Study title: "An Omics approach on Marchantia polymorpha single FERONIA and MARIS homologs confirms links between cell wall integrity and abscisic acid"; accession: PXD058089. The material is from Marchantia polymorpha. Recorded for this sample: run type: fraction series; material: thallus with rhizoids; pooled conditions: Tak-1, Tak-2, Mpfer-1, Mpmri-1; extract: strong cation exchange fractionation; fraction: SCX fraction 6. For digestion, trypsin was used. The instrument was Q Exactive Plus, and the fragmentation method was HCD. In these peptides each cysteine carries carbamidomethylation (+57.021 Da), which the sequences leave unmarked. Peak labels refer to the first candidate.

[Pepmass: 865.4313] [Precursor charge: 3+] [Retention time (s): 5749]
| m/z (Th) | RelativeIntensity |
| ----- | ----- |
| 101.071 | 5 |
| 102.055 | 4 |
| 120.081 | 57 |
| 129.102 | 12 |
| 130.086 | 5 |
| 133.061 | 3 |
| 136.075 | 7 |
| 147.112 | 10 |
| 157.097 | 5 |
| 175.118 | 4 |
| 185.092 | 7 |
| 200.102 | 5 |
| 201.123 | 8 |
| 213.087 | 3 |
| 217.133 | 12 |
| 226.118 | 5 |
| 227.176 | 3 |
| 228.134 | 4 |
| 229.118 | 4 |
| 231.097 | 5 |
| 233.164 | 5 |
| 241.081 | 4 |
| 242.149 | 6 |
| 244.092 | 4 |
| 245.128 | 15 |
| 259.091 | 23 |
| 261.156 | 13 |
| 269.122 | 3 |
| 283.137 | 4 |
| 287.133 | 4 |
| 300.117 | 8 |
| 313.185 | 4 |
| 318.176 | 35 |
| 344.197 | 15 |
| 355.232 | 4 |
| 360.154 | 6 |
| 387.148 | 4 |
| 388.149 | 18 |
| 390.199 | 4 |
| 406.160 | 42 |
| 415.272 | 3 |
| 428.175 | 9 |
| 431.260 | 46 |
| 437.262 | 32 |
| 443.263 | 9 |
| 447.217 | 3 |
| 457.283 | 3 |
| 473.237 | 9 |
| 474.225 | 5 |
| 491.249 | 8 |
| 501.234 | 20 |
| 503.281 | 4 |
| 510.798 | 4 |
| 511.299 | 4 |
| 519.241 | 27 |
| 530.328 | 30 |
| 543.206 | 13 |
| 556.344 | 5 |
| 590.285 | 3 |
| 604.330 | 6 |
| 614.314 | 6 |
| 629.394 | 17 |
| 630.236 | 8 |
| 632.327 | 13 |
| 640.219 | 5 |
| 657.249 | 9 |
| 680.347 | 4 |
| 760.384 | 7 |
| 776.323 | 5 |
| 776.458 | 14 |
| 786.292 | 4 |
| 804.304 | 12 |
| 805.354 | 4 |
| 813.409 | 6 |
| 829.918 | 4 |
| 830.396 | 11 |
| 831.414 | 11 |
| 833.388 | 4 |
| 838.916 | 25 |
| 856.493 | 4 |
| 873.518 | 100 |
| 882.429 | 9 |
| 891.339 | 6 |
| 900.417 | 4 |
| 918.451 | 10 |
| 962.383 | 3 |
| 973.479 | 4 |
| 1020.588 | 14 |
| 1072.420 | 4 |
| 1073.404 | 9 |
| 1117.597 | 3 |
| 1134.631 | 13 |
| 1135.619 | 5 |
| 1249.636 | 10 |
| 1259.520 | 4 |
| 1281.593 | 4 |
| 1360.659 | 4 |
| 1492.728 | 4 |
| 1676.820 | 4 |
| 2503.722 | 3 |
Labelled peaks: y1 +K (147.112); y2 +N (261.156); y3 +G (318.176); y4 +L (431.260); y5 +V (530.328); y6 +V (629.394); y7 +F (776.458); y8 +P (873.518); y8++ (437.262); y9 +F (1020.588); y9++ (510.798); y10 +N (1134.631); y13 +DQD (1492.728); y15 +PS (1676.820); y15++ (838.916); y16++ +S (882.429); b2 +EE (259.091); b3 +F (406.160); b4 +L (519.241); b5 +I (632.327); b6 +Q (760.384); b7 +A (831.414); b8 +S (918.451); y1-H2O (129.102); y1-NH3 (130.086); y8-NH3 (856.493); y10-NH3 (1117.597); y12-H2O++ (680.347); y15-H2O++ (829.918); y15-NH3++ (830.396); b2-H2O (241.081); b3-H2O (388.149); b4-H2O (501.234); b5-H2O (614.314); b7-H2O (813.409); a1 (102.055); a2 (231.097); a4 (491.249); a5 (604.330); SP-CO internal (157.097); SP internal (185.092); QA internal (200.102); FP-CO internal (217.133); LI internal (227.176); IQ internal (242.149); DQ internal (244.092); FP internal (245.128); QAS-H2O internal (269.122); QAS internal (287.133); PSD internal (300.117); IQA internal (313.185); PFV internal (344.197); LIQ internal (355.232); SPSD internal (387.148); EFL internal (390.199); PSDQ internal (428.175); PFVV internal (443.263); EFLI internal (503.281); PSDQD internal (543.206); PFVVL internal (556.344); PSDQDN internal (657.249); Q immonium (101.071); F immonium (120.081); y9++ isotope (511.299)
Sequence: EEFLIQASPSDQDNFPFVVLGNK (very strong)
Modified residues: none; Formula: C118H176N28O38; Mass error: +0.8 ppm; Share of listed intensity explained: 82%; Bonds covered: 18 of 22; Organism: Marchantia polymorpha